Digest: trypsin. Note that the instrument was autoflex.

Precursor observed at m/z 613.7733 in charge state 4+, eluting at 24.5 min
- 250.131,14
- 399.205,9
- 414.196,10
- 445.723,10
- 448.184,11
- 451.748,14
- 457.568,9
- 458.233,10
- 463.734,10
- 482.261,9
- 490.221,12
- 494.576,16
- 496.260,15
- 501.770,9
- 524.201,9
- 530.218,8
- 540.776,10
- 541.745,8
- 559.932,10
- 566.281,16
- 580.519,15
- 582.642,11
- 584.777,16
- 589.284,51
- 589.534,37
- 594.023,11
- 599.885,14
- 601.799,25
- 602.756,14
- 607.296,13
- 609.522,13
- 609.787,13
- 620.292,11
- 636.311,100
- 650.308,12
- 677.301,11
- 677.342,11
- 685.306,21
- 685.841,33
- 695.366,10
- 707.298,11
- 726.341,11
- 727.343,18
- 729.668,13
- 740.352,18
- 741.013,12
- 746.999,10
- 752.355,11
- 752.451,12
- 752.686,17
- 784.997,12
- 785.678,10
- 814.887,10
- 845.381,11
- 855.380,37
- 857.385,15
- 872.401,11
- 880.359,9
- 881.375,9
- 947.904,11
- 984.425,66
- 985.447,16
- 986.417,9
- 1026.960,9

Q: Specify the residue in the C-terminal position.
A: Residue: arginine (R).

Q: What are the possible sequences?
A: VPREEDEEVS(+79.97)AELGHQAPSHR (99%)

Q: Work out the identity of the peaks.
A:
- y3+, 399.205
- b4+, 482.261
- y13+++, 490.221
- y4+, 496.260
- y9++, 501.770
- internal REED, 530.218
- y10++, 566.281
- prec-H3PO4++++, 589.284
- prec-H3PO4++++ iso1, 589.534
- y11++, 601.799
- prec-NH3++++, 609.522
- y12-H3PO4++, 636.311
- y6-H2O+, 677.342
- y12++, 685.306
- y13-H3PO4++, 685.841
- y6+, 695.366
- b6+, 726.341
- y20+++, 784.997
- y15-H3PO4++, 814.887
- b7+, 855.380
- y8-NH3+, 872.401
- b8+, 984.425

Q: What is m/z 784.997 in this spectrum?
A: The ion observed at m/z 784.997 is y20+++. It represents the last 20 residues (PREEDEEVSAELGHQAPSHR), charge 3+.